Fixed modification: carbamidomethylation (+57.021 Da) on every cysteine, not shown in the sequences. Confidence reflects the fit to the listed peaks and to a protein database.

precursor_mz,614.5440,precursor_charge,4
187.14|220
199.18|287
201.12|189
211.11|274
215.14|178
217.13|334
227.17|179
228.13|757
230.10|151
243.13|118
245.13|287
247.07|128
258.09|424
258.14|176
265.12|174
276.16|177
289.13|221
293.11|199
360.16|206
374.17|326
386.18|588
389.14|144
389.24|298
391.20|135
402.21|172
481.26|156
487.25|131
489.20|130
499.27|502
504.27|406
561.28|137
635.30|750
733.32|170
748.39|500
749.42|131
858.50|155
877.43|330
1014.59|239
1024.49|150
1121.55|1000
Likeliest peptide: VQYEGDGSPCKIPFEIMDLEK
Confidence in the match: almost certain
Elemental formula: C108H167N25O36S2
Matched intensity: 85%
Cleavages seen: 10 of 20
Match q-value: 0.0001
Stretches of unproven order: V1-Q2, E4-I12, E20-K21
Marked peaks: 211.11 = b2-NH3+ | 215.14 = internal-EI-CO | 217.13 = internal-PF-CO | 228.13 = b2+ | 230.10 = internal-PC-CO | 243.13 = internal-EI | 245.13 = internal-PF | 247.07 = internal-MD | 258.09 = internal-PC | 258.14 = y2-H2O+ | 265.12 = internal-YE-CO | 276.16 = y2+ | 289.13 = internal-CK | 293.11 = internal-YE | 360.16 = internal-IMD | 374.17 = b3-NH3+ | 386.18 = internal-PCK | 389.24 = y3+ | 391.20 = b3+ | 402.21 = internal-CKI | 487.25 = internal-IPFE | 489.20 = internal-EIMD | 499.27 = internal-PCKI | 504.27 = y4+ | 561.28 = y9++ | 635.30 = y5+ | 733.32 = internal-PFEIMD | 748.39 = y6+ | 877.43 = y7+ | 1024.49 = y8+ | 1121.55 = y9+

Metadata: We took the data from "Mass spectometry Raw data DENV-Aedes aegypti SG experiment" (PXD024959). The study's record names Aedes aegypti and Dengue virus. Proteins were cut into peptides with trypsin.